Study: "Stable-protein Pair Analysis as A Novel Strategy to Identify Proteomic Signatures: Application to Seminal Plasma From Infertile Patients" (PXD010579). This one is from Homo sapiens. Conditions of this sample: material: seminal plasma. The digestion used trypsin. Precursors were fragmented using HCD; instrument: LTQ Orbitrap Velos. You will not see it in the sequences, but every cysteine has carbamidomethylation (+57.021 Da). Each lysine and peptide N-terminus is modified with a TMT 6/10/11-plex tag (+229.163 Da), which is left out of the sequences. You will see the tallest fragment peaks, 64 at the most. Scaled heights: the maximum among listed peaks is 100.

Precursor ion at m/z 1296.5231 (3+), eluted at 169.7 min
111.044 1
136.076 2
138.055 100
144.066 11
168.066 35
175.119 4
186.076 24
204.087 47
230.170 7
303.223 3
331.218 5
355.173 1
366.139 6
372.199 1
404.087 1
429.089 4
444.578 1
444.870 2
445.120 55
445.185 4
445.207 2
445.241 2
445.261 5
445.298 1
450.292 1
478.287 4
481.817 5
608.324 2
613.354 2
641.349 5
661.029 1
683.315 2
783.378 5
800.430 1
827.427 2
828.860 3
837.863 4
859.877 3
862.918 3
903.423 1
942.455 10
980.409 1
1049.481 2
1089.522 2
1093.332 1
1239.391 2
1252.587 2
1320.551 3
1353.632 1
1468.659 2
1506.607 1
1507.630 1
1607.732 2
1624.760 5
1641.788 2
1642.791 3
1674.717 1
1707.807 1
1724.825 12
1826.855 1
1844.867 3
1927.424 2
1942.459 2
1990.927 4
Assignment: TFYWDFYTNR carrying about 2246 Da of N-glycan of unsettled composition [0.90]
Neutral mass: 3886.547 Da
Fragment assignments:
ion	m/z
imm(Y)	136.076
HexNAc fragment oxonium	138.055
HexNAc fragment oxonium	144.066
HexNAc-2H2O oxonium	168.066
y1	175.119
HexNAc-H2O oxonium	186.076
HexNAc oxonium	204.087
cleaved tag	230.170
a1	303.223
b1	331.218
HexHexNAc oxonium	366.139
y3-H2O	372.199
a2	450.292
b2	478.287
a3	613.354
b3	641.349
y5-NH3	683.315
b4	827.427
b5	942.455
b6	1089.522
b7	1252.587
b8	1353.632
Y0	1641.788
Y0+i	1642.791
Y1	1844.867